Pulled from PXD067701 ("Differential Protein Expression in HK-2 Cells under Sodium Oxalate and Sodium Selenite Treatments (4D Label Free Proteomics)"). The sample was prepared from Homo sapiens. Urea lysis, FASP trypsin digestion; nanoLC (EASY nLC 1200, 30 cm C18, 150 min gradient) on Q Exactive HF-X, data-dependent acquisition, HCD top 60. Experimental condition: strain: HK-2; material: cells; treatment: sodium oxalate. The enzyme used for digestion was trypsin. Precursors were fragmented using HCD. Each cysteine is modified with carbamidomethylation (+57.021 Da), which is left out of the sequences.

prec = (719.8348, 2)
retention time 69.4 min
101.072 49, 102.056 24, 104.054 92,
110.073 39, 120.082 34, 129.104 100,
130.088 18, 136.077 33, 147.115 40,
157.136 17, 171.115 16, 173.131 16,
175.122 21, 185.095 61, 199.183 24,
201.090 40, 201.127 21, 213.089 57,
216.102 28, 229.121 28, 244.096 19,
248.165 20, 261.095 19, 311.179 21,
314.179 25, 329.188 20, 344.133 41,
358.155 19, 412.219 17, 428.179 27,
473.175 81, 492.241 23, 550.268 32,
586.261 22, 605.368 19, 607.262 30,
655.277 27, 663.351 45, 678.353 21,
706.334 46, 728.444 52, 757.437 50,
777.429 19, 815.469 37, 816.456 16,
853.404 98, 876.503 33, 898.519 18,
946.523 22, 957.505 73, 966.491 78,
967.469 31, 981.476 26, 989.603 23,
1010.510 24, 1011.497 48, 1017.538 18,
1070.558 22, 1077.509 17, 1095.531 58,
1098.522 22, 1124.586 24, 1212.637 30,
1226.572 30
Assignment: DPMEIFVDDETK
Conf.: 0.99
Could also be: none close
Modified residues: none
Molecular formula: C62H95N13O24S
Monoisotopic mass: 1437.6334 Da
Share of listed intensity explained: 44%
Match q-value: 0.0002
Protein match: Spliceosome RNA helicase DDX39B (DDX39B, Q13838)
Location: 245-256
Precursor neutral mass: 1437.655 Da
Peak identities:
- y1, 147.115
- y2, 248.165
- y4, 492.241
- y5, 607.262
- y6, 706.334
- y7, 853.404
- y8, 966.491
- y9, 1095.531
- y10, 1226.572
- b2, 213.089
- b3, 344.133
- b4, 473.175
- b5, 586.261
- y1-H2O, 129.104
- y1-NH3, 130.088
- y9-H2O, 1077.509
- a2, 185.095
- imm(E), 102.056
- imm(M), 104.054
- imm(F), 120.082